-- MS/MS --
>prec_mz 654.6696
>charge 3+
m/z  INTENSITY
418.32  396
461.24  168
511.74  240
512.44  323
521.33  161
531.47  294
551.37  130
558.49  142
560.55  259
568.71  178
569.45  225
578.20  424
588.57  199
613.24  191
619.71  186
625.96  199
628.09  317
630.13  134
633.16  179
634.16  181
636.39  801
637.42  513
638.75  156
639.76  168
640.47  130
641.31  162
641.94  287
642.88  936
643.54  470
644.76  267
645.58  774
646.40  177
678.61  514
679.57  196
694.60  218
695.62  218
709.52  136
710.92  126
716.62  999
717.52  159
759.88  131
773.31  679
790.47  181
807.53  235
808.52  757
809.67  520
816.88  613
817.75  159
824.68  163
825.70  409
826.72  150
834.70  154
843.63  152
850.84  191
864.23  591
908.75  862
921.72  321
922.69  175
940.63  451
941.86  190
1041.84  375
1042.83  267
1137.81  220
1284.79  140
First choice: M[Oxidation]PAYETVLTDFFLSLAK [very strong, 99%]
Mods: oxidation on M1
Elemental formula: C92H140N18O27S
Calculated monoisotopic mass: 1960.9856 Da
Share of listed intensity explained: 54%
Backbone bonds with an ion: 10 of 16
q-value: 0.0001
Observed mass: 1960.987 Da
Residues whose order the peaks leave open: M1-T6, L15-A16
Fragment ions: y4 = 418.32, b4-18 or b8^2 = 461.24, y9^2 = 521.33, y5 = 531.47, b10-18^2 = 560.55, y10^2 = 578.20, b11-18^2 = 634.16, b11^2 = 642.88, y6 = 678.61, y6 M+1 = 679.57, b6 = 709.52, b12^2 = 716.62, b13^2 = 773.31, b7-18 = 790.47, b7 = 808.52, b14^2 = 816.88, y7 = 825.70, y7 M+1 = 826.72, b15-18^2 = 864.23, b16^2 = 908.75, b8 = 921.72, b8 M+1 = 922.69, y8 = 940.63, y9 = 1041.84, y9 M+1 = 1042.83, y10-17 or b10 = 1137.81, b11 = 1284.79

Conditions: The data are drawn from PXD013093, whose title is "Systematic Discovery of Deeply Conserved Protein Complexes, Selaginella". Sample origin: Selaginella moellendorffii. Experimental condition: run type: fraction series; material: green tissue; extract: native protein extract, size exclusion chromatography; fraction: SEC fraction 26. Proteins were digested with trypsin. The measurements were made on Orbitrap Fusion Lumos. Fragment m/z values are accurate only to about 0.5.